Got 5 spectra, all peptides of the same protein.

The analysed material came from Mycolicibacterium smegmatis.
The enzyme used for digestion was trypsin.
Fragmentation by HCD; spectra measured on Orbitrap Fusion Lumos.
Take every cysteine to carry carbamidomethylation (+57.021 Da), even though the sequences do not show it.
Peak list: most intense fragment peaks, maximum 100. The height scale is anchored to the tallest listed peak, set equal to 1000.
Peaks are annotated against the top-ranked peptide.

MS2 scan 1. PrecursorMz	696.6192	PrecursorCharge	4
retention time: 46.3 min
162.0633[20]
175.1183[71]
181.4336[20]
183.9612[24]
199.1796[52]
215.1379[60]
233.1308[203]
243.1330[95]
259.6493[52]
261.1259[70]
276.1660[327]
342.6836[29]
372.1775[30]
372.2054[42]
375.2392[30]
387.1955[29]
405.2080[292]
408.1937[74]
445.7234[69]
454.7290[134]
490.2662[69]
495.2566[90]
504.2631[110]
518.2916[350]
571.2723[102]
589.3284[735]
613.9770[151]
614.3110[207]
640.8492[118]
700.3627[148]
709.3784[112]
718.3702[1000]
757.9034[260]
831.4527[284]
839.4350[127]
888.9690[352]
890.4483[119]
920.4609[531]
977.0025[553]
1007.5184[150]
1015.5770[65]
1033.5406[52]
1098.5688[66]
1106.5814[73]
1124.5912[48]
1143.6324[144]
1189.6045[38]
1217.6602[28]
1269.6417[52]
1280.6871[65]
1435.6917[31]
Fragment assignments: y1 +R 175.12 | y2 +T 276.17 | y3 +E 405.21 | y4 +I 518.29 | y4++ 259.65 | y5 +A 589.33 | y6 +E 718.37 | y7 +I 831.45 | y9 +AL 1015.58 | y11 +GA 1143.63 | y12 +H 1280.69 | y12++ 640.85 | y13++ +H 709.38 | y14++ +P 757.90 | y15++ +Y 839.44 | y16++ +V 888.97 | y21++ 1124.59 | b2 +M(ox)I 261.13 | b3 +F 408.19 | b8++ 454.73 | b9 +V 1007.52 | b9++ 504.26 | b10 +V 1106.58 | b11 +Y 1269.64 | b17++ 920.46 | b17+++ 613.98 | b18++ +L 977.00 | b19++ +I 1033.54 | y3-H2O 387.20 | y6-H2O 700.36 | b8-H2O 890.45 | b8-H2O++ 445.72 | b9-H2O++ 495.26 | a2 233.13 | internal IE-CO 215.14 | internal IE 243.13 | internal PHH 372.18 | internal FKV 375.24 | internal PHHGAA 571.27 | b17+++ 13C 614.31
Hits:
1. M(ox)IFKVGDTVVYPHHGAALIEAIETR - high

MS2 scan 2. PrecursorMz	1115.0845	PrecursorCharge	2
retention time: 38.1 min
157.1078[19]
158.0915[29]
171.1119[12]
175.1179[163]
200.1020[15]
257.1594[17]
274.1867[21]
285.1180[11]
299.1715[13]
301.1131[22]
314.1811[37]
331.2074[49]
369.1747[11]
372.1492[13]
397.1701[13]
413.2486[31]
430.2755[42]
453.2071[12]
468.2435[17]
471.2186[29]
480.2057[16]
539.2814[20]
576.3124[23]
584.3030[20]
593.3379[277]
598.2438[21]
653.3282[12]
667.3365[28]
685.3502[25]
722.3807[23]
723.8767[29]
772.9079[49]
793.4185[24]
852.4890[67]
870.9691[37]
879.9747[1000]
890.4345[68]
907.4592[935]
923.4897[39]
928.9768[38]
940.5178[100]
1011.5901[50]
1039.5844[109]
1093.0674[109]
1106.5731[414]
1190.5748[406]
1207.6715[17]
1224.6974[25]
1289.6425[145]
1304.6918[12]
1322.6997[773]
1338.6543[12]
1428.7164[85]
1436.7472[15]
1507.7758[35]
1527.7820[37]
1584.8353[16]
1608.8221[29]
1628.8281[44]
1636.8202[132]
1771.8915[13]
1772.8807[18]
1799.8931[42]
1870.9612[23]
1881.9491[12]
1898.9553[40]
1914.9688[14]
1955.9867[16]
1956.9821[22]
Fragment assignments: y1 +R 175.12 | y2 +V 274.19 | y3 +G 331.21 | y4 +V 430.28 | y5 +Y 593.34 | y6 +E 722.38 | y7 +A 793.42 | y8 +N 907.46 | y11 +PAD 1190.57 | y12 +V 1289.64 | y14++ +VR 772.91 | y16++ +LT 879.97 | b2 +VA 171.11 | b3 +Q 299.17 | b5 +GD 471.22 | b6 +L 584.30 | b7 +T 685.35 | b9 +VR 940.52 | b10 +V 1039.58 | b12 +PA 1207.67 | b13 +D 1322.70 | b14 +N 1436.75 | b15 +A 1507.78 | b16 +E 1636.82 | b17 +Y 1799.89 | b18 +V 1898.96 | b19 +G 1955.99 | y1-H2O 157.11 | y1-NH3 158.09 | y2-NH3 257.16 | y3-NH3 314.18 | y4-NH3 413.25 | y5-NH3 576.31 | y8-NH3 890.43 | y13-NH3 1428.72 | y14-NH3 1527.78 | y15-NH3 1628.83 | y16-H2O++ 870.97 | y17-NH3++ 928.98 | b5-H2O 453.21 | b7-H2O 667.34 | b9-NH3 923.49 | b13-H2O 1304.69 | a10 1011.59 | a16 1608.82 | a17 1771.89 | a18 1870.96 | parent-NH3++ 1106.57 | internal AQ 200.10 | internal QGD 301.11 | internal AQGD 372.15 | internal PADNAE 598.24 | a17 13C 1772.88 | b19 13C 1956.98
Hits:
1. VAQGDLTVRVPADNAEYVGVR - high

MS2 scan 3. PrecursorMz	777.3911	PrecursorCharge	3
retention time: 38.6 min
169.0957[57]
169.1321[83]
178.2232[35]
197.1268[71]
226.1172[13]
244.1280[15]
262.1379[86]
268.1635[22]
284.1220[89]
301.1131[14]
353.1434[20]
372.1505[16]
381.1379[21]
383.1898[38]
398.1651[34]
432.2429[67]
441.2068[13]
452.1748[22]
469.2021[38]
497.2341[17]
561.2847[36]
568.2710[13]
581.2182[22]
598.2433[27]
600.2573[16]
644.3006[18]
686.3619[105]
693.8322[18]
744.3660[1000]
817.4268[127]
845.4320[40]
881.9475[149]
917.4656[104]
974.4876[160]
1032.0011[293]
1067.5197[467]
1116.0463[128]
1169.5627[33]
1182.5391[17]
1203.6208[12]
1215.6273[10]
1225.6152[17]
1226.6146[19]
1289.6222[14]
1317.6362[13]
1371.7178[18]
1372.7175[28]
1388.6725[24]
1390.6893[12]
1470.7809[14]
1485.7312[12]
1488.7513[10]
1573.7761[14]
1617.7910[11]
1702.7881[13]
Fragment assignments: y2 +DK 262.14 | y4 +GL 432.24 | y5 +E 561.28 | y8 +VGQ 845.43 | y11 +RDV 1215.63 | y13 +GV 1371.72 | y13++ 686.36 | y14 +V 1470.78 | y15++ +Y 817.43 | y16++ +E 881.95 | y17++ +A 917.47 | y18++ +N 974.49 | y19++ +D 1032.00 | y20++ +A 1067.52 | y21++ +P 1116.05 | y21+++ 744.37 | b2 +VP 197.13 | b3 +A 268.16 | b4 +D 383.19 | b5 +N 497.23 | b6 +A 568.27 | b13++ 693.83 | b14 +V 1485.73 | y2-H2O 244.13 | a2 169.13 | internal PA 169.10 | internal PAD 284.12 | internal ADN 301.11 | internal ADNA 372.15 | internal PADN 398.17 | internal PADNA 469.20 | internal PADNAE 598.24 | y13 13C 1372.72
Hits:
1. VPADNAEYVGVRDVVGQEGLDK - high

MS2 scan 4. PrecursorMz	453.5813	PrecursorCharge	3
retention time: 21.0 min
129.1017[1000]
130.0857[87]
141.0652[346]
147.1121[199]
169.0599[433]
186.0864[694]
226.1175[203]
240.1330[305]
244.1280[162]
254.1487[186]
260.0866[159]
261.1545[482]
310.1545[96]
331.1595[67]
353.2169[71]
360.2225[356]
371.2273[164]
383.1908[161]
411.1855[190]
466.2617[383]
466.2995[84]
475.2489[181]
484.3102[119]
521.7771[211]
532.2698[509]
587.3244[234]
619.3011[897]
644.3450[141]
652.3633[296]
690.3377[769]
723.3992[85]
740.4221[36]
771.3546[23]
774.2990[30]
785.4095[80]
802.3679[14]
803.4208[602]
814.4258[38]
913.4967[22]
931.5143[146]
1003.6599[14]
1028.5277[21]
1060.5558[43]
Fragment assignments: y1 +K 147.11 | y2 +N 261.15 | y3 +V 360.22 | y4 +D 475.25 | y5 +G 532.27 | y6 +S 619.30 | y6++ 310.15 | y7 +A 690.34 | y8 +L 803.42 | y9 +K 931.51 | y9++ 466.26 | y10 +E 1060.56 | y11++ +L 587.32 | y12++ +N 644.35 | b2 +AN 186.09 | b7 740.42 | y1-H2O 129.10 | y1-NH3 130.09 | y2-NH3 244.13 | y8-H2O 785.41 | y9-H2O 913.50 | y10-H2O++ 521.78 | b2-NH3 169.06 | b4-NH3 411.19 | b6-NH3 652.36 | b7-NH3 723.40 | internal SGD 260.09 | internal LEK-H2O 353.22 | internal LEK 371.23 | internal LEKL 484.31
Hits:
1. ANLEKLASGDVNK - high

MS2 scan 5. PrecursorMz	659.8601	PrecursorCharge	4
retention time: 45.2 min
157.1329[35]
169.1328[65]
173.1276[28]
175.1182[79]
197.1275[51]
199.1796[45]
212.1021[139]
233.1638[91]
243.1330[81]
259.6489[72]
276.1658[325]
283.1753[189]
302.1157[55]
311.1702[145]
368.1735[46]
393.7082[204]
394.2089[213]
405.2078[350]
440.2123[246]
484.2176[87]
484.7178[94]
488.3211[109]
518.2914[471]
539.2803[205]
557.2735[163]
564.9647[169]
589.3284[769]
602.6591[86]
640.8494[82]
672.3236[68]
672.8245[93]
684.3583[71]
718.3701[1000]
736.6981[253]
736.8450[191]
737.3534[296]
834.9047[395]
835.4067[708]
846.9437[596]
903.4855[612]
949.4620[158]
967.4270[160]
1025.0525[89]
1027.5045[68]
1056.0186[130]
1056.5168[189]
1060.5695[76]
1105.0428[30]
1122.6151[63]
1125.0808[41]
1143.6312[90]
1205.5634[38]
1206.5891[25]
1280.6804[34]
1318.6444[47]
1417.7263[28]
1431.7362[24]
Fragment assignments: y1 +R 175.12 | y2 +T 276.17 | y3 +E 405.21 | y4 +I 518.29 | y4++ 259.65 | y5 +A 589.33 | y6 +E 718.37 | y11 1143.63 | y12 +H 1280.68 | y12++ 640.85 | b4 488.32 | b10 1122.62 | b16++ 846.94 | b16+++ 564.96 | b17++ +L 903.49 | b17+++ 602.66 | a2 233.16 | internal IE 243.13
Hits:
1. IFKVGDTVVYPHHGAALIEAIETR - high

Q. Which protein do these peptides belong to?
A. RNA polymerase-binding transcription factor CarD (carD, A0R561).

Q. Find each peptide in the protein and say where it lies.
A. MIFKVGDTVVYPHHGAALIEAIETR (1-25), IFKVGDTVVYPHHGAALIEAIETR (2-25), VAQGDLTVRVPADNAEYVGVR (39-59), VPADNAEYVGVRDVVGQEGLDK (48-69), ANLEKLASGDVNK (91-103).

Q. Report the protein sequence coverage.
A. They cover 69 of 162 residues (43%).